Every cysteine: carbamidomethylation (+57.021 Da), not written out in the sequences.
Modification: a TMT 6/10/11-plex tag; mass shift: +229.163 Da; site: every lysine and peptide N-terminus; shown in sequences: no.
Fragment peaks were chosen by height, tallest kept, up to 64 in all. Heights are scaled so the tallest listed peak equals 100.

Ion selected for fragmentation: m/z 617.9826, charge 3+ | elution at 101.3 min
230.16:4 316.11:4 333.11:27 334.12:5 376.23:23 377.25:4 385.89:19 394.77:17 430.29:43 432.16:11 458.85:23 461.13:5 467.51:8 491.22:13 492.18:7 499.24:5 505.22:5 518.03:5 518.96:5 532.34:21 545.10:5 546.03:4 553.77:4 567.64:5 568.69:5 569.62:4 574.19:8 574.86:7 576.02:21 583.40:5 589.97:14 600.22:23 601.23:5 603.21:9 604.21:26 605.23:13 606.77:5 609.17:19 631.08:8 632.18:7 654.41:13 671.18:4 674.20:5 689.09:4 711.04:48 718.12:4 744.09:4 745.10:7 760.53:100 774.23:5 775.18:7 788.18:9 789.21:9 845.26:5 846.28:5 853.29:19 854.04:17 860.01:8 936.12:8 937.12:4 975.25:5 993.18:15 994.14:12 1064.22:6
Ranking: {"TPSSSVAGFDELVWQ": "90%"}
Elemental formula: C81[13C]4H127N18[15N]O27 | Calculated mass: 1850.9253 Da | Matched intensity: 54% | Cleavages seen: 10 of 14 | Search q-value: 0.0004 | Protein match: Protein arginine methyltransferase NDUFAF7, mitochondrial (Ndufaf7, Q9CWG8) | Residues: 422-436 | Neutral mass: 1850.926 Da | Order taken from the database: T1-S5
Fragment matches: 333.11 (y2), 394.77 (b6^2), 430.29 (b7^2), 432.16 (y3), 458.85 (b8^2), 532.34 (b9^2), 545.10 (y4), 574.19 (a4), 589.97 (b10^2), 654.41 (b11^2), 671.18 (b5-H2O), 674.20 (y5), 689.09 (b5), 711.04 (b12^2), 760.53 (b13^2), 788.18 (b6), 853.29 (b14^2), 936.12 (y7), 937.12 (y7 13C), 993.18 (y8), 994.14 (y8 13C), 1064.22 (y9)

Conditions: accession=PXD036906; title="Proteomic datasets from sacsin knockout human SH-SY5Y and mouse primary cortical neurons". The sample was sourced from Mus musculus. Digestion of the proteins employed trypsin. Fragment ions were generated by CID. Fragment masses are of low resolution, good to about 0.5 m/z.